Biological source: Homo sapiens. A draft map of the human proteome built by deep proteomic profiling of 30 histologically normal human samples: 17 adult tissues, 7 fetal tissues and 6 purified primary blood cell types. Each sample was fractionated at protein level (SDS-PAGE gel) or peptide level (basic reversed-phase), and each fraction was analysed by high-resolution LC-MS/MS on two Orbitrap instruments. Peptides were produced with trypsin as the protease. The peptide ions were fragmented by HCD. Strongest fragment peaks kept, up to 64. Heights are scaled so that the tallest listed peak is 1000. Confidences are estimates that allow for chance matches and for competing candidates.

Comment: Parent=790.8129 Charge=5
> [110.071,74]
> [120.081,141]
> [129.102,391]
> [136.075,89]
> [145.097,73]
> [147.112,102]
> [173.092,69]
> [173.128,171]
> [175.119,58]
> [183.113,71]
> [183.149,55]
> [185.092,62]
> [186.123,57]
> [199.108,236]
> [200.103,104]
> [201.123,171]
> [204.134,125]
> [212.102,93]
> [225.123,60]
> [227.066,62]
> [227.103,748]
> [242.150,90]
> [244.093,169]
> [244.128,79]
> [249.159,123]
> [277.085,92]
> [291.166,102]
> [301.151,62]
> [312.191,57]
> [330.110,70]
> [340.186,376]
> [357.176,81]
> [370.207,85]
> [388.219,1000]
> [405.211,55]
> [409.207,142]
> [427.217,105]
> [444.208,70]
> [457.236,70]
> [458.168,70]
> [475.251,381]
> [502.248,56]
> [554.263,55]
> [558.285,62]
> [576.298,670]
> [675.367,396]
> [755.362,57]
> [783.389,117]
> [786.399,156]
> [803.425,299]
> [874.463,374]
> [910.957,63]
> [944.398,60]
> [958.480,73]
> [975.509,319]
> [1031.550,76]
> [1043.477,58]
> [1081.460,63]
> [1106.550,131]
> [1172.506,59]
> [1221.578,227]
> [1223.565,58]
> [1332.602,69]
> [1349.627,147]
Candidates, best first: {"RRAPSVANVGSHC(cam)DLSLKIPEISIQDMTAQVTSPSGK": "90%"}
Modifications: carbamidomethylation on C13
Theoretical neutral mass: 3949.0150 Da
Mass error: +3.3 ppm
Share of listed intensity explained: 82%
Cleavages seen: 15 of 36
Protein: Filamin-A (FLNA, P21333)
Location: 2148-2184
Precursor neutral mass: 3949.028 Da
Order taken from the database: R1-L17, K18-I19, P20-I24
Assigned peaks: 110.071 immonium H; 129.102 y1-H2O; 145.097 TA-CO internal; 147.112 y1; 173.092 TA internal; 173.128 LS-CO internal; 183.113 LS-H2O internal; 185.092 PS internal; 186.123 y2-H2O; 199.108 PE-CO internal; 200.103 AQ internal; 201.123 LS internal; 204.134 y2; 227.103 PE internal; 242.150 IQ internal; 244.093 QD internal; 244.128 VGS internal; 291.166 y3; 301.151 TAQ internal; 340.186 IPE internal; 357.176 IQD internal; 370.207 y4-H2O; 388.219 y4; 427.217 PEIS internal; 444.208 SIQD internal; 457.236 y5-H2O; 475.251 y5; 558.285 y6-H2O; 576.298 y6; 675.367 y7; 786.399 y8-NH3; 803.425 y8; 874.463 y9; 910.957 b17^2+; 958.480 y10-NH3; 975.509 y10; 1031.550 b19^2+; 1106.550 y11; 1221.578 y12; 1332.602 y13-NH3; 1349.627 y13